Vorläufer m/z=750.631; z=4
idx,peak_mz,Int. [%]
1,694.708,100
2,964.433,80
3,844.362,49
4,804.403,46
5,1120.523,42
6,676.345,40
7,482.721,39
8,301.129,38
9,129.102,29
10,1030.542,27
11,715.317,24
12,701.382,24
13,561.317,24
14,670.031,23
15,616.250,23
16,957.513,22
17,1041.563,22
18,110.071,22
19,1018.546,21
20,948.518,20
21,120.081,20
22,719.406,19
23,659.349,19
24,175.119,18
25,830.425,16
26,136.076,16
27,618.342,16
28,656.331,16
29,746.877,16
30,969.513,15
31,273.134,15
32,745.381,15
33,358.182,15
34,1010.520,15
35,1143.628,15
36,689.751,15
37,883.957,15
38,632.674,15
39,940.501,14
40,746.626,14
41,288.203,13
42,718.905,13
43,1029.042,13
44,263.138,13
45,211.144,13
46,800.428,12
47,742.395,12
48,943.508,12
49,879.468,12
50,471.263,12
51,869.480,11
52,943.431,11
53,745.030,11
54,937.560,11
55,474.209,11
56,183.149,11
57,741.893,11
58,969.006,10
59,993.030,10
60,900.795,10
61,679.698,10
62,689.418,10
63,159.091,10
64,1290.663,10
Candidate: HYWEVEVGNKPKWILGVC(+57.02)QDC(+57.02)LLR (confidence 99%)
Intensity explained: 48%; Bond coverage: 16 of 23; Order not shown by the fragments: H1-Y2, W3-E4, G8-N9, P11-I14, C21-L22
Fragment annotation: 110.07 -> imm. H | 136.08 -> imm. Y | 159.09 -> imm. W | 175.12 -> y1 | 273.13 -> a2 | 288.20 -> y2 | 301.13 -> b2 | 474.21 -> y7-NH3²⁺ | 482.72 -> y7²⁺ | 561.32 -> y4 | 616.25 -> b4 | 676.35 -> y5 | 715.32 -> b5 | 804.40 -> y6 | 844.36 -> b6 | 879.47 -> y14²⁺ | 883.96 -> b14²⁺ | 940.50 -> b15²⁺ | 943.43 -> b7 | 943.51 -> y15²⁺ | 964.43 -> y7 | 969.01 -> b16²⁺ | 969.51 -> b16²⁺ isotope | 1018.55 -> b17²⁺ | 1029.04 -> y17²⁺ | 1120.52 -> y9

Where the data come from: The sample: run type: standard. Tandem mass spectra were obtained by HCD. The sample consists of synthetic peptides.